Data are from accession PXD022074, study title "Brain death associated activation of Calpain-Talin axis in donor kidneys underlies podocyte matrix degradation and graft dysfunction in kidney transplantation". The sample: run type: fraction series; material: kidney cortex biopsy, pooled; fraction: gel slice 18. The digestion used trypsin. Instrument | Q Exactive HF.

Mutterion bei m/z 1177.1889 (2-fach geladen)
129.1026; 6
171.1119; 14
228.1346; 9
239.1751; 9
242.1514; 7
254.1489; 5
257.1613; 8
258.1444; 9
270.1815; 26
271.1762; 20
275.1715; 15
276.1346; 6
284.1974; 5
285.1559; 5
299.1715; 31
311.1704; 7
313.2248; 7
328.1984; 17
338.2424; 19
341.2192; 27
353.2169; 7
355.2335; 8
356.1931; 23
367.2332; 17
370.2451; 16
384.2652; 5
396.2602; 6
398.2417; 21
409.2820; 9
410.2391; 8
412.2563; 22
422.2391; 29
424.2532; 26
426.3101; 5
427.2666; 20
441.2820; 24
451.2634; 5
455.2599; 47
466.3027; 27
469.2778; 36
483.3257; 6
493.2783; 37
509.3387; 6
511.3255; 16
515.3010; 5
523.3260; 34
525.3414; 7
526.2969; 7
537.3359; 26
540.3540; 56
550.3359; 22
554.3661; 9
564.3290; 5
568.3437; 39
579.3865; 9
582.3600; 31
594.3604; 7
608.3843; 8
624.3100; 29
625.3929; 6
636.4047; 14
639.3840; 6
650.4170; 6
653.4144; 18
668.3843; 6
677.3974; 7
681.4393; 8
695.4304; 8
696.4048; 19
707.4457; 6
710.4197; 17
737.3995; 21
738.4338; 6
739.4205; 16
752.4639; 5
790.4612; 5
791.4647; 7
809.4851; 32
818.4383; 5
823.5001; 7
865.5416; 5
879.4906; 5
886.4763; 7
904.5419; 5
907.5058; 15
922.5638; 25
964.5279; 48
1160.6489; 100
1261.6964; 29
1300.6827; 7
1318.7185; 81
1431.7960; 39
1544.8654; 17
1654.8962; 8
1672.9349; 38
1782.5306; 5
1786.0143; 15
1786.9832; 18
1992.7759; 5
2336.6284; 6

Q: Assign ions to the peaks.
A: 275.1715 y2 +QK | 422.2391 y3 +F | 493.2783 y4 +A | 624.3100 y5 +M | 737.3995 y6 +L | 907.5058 y8 +GL | 964.5279 y9 +G | 1160.6489 y11 +PV | 1261.6964 y12 +T | 1318.7185 y13 +G | 1431.7960 y14 +L | 1544.8654 y15 +L | 1672.9349 y17 +GA | 1786.0143 y18 +I | 171.1119 b2 +GL | 270.1815 b3 +V | 341.2192 b4 +A | 398.2417 b5 +G | 455.2599 b6 +G | 568.3437 b7 +I | 681.4393 b8 +I | 809.4851 b10 +GA | 922.5638 b11 +L | 129.1026 y1-H2O | 257.1613 y2-H2O | 258.1444 y2-NH3 | 550.3359 b7-H2O | 791.4647 b10-H2O | 313.2248 a4 | 370.2451 a5 | 427.2666 a6 | 228.1346 int VAG | 242.1514 int IGA | 254.1489 int PVG | 276.1346 int FQ | 284.1974 int LVA | 285.1559 int VAGG | 299.1715 int AGGI | 311.1704 int PVGG | 355.2335 int IIGA | 424.2532 int PVGGL | 537.3359 int PVGGLL

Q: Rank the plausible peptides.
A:
1. GLVAGGIIGALLGTPVGGLLMAFQK	almost certain, 99%

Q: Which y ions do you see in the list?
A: y2, y3, y4, y5, y6, y8, y9, y11, y12, y13, y14, y15, y17 and y18.

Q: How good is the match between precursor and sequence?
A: The m/z should be 1177.1874 in theory, so the error is +1.2 ppm.

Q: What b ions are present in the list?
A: b2, b3, b4, b5, b6, b7, b8, b10 and b11.